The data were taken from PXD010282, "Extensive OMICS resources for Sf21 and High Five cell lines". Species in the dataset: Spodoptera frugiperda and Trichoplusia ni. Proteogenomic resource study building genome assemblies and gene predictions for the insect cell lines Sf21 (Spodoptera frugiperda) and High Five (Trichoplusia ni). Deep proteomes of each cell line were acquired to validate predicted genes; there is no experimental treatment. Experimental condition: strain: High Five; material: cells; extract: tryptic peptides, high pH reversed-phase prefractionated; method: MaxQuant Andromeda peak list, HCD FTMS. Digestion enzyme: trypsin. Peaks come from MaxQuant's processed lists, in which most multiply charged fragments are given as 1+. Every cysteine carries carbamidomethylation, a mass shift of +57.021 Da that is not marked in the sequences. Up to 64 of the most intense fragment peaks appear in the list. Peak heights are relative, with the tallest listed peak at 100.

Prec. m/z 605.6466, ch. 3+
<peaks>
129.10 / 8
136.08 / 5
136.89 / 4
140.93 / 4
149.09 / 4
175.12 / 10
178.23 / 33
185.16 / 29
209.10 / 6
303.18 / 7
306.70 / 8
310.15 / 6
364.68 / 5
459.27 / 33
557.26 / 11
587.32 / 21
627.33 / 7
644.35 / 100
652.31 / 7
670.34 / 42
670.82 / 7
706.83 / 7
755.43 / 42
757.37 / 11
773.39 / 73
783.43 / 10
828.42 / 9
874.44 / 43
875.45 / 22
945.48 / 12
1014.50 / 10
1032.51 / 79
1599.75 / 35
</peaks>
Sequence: PSKEDIISATEGQGVQR
Confidence in the match: very high, 99%
Modified residues: none
Molecular formula: C75H127N23O29
Error: +0.5 ppm
Intensity explained: 71%
Order not shown by the fragments: P1-D5, G14-V15
Matched peaks: y1 at 175.12, y2 at 303.18, y4 at 459.27, b5 at 557.26, y5 at 587.32, y6-NH3 at 627.33, y6 at 644.35, b6 at 670.34, a7 at 755.43, y7 at 773.39, b7 at 783.43, y8 at 874.44, y9 at 945.48, y10-H2O at 1014.50, y10 at 1032.51